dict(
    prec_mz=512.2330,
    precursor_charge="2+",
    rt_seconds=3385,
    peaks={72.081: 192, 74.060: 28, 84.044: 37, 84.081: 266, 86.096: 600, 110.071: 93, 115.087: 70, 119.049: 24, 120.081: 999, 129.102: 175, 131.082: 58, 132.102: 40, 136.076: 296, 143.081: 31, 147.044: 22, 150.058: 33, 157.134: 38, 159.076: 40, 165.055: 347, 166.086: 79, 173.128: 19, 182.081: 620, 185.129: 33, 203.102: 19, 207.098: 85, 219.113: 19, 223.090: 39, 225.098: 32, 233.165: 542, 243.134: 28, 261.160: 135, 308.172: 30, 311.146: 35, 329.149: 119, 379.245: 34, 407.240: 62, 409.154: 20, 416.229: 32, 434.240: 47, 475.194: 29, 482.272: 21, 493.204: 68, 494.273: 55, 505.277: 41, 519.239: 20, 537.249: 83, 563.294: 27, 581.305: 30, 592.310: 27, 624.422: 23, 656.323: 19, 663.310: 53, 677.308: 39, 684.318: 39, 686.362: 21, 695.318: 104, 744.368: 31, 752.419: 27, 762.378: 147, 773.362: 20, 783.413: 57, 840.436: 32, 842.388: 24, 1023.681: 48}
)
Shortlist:
- SAKFASCFY (prob. 0.99)
Elemental formula: C48H66N10O13S
Explained intensity: 42%
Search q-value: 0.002
Residues whose order the peaks leave open: S1-A2, K3-F4
Fragment annotation:
84.081	immonium K-NH3
120.081	immonium F
131.082	a2
136.076	immonium Y
159.076	b2
182.081	y1
329.149	y2
409.154	int. FASC
416.229	b4-H2O
434.240	b4
505.277	b5
592.310	b6
677.308	b7-H2O
695.318	b7
842.388	b8

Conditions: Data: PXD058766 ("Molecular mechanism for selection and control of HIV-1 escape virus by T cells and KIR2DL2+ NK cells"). Species in the dataset: Homo sapiens and Human immunodeficiency virus 1. Sample details: strain: CD4.221-C*12:02; material: B lymphoblastoid cells; treatment: HIV-1 NL4-3 PolV472A infection; genotype: virus Pol V472A mutant; time: 3 days post infection; extract: HLA class I peptides (W6/32 immunoprecipitation); fraction: even fraction pool. Peptides analyzed as is, no protease digest. Spectra were acquired on Q Exactive HF.